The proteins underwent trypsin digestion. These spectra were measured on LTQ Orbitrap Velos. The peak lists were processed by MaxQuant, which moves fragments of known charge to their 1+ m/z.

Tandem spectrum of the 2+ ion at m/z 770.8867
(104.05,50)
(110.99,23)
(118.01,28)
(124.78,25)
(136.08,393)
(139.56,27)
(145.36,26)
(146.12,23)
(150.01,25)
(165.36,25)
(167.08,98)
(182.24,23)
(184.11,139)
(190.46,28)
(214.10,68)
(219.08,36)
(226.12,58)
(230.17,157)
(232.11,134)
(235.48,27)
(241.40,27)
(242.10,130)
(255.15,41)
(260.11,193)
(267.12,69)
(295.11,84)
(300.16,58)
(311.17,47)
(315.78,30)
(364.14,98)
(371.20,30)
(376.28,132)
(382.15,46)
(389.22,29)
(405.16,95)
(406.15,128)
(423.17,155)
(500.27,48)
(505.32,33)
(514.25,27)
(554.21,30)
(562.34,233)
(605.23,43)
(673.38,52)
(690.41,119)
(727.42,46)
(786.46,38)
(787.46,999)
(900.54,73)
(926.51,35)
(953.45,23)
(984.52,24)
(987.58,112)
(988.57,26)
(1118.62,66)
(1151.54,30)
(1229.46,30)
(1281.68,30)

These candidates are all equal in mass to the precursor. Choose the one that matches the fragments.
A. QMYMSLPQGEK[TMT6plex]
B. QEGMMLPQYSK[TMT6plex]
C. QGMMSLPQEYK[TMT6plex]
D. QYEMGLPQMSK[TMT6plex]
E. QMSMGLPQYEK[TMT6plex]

A, which is QMYMSLPQGEK[TMT6plex]. Match counts for b and y ions: 12 for A, 1 for B, 1 for C, 1 for D and 4 for E.

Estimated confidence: almost certain, 99%
Peak annotations: 104.05 imm(M), 136.08 imm(Y), 219.08 internal MS, 226.12 internal PQ, 230.17 whole tag, 232.11 a2, 242.10 b2-H2O, 260.11 b2, 267.12 internal MY-CO, 295.11 internal MY, 364.14 internal YMS-H2O, 376.28 y1, 382.15 internal YMS, 405.16 b3-H2O, 406.15 b3-NH3, 423.17 b3, 505.32 y2, 554.21 b4, 562.34 y3, 673.38 y4-NH3, 690.41 y4, 787.46 y5, 900.54 y6, 987.58 y7, 1118.62 y8, 1281.68 y9